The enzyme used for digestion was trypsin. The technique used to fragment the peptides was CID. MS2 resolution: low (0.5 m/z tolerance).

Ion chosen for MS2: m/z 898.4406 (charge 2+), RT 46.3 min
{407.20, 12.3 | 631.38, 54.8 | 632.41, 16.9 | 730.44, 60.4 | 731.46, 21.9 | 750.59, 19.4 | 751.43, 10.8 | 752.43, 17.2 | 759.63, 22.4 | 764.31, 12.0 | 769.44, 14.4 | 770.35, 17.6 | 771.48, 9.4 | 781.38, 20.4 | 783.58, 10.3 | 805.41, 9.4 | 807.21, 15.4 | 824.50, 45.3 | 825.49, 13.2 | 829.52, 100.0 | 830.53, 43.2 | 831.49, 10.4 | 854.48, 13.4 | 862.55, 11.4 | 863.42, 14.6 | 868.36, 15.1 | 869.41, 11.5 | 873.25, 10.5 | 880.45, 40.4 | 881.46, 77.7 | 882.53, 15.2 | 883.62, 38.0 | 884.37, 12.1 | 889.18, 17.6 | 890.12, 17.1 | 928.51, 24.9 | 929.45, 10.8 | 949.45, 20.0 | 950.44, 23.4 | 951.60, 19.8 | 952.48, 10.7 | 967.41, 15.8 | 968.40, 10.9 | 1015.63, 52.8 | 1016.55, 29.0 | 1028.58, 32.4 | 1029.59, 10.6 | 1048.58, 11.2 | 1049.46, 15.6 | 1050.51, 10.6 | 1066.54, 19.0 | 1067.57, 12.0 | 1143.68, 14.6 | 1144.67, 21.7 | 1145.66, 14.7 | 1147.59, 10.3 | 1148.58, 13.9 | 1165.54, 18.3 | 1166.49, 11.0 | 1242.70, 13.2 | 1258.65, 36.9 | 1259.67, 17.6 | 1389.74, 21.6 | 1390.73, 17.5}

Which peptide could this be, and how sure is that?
{"FMQMNESVVVDQAAVK": "99%"}

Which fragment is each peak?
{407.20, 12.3 b3 | 631.38, 54.8 y6 | 632.41, 16.9 y6 13C | 730.44, 60.4 y7 | 731.46, 21.9 y7 13C | 750.59, 19.4 ? | 751.43, 10.8 ? | 752.43, 17.2 ? | 759.63, 22.4 y14^2 | 764.31, 12.0 b6-NH3 | 769.44, 14.4 ? | 770.35, 17.6 ? | 771.48, 9.4 ? | 781.38, 20.4 b6 | 783.58, 10.3 ? | 805.41, 9.4 ? | 807.21, 15.4 ? | 824.50, 45.3 ? | 825.49, 13.2 ? | 829.52, 100.0 y8 | 830.53, 43.2 y8 13C | 831.49, 10.4 ? | 854.48, 13.4 ? | 862.55, 11.4 ? | 863.42, 14.6 ? | 868.36, 15.1 b7 | 869.41, 11.5 ? | 873.25, 10.5 ? | 880.45, 40.4 ? | 881.46, 77.7 ? | 882.53, 15.2 ? | 883.62, 38.0 ? | 884.37, 12.1 ? | 889.18, 17.6 ? | 890.12, 17.1 ? | 928.51, 24.9 y9 | 929.45, 10.8 y9 13C | 949.45, 20.0 b8-H2O | 950.44, 23.4 b8-NH3 | 951.60, 19.8 ? | 952.48, 10.7 ? | 967.41, 15.8 b8 | 968.40, 10.9 b8 13C | 1015.63, 52.8 y10 | 1016.55, 29.0 y10 13C | 1028.58, 32.4 ? | 1029.59, 10.6 ? | 1048.58, 11.2 b9-H2O | 1049.46, 15.6 b9-NH3 | 1050.51, 10.6 b9-NH3 13C | 1066.54, 19.0 b9 | 1067.57, 12.0 b9 13C | 1143.68, 14.6 ? | 1144.67, 21.7 y11 | 1145.66, 14.7 y11 13C | 1147.59, 10.3 b10-H2O | 1148.58, 13.9 b10-NH3 | 1165.54, 18.3 b10 | 1166.49, 11.0 b10 13C | 1242.70, 13.2 ? | 1258.65, 36.9 y12 | 1259.67, 17.6 y12 13C | 1389.74, 21.6 y13 | 1390.73, 17.5 y13 13C}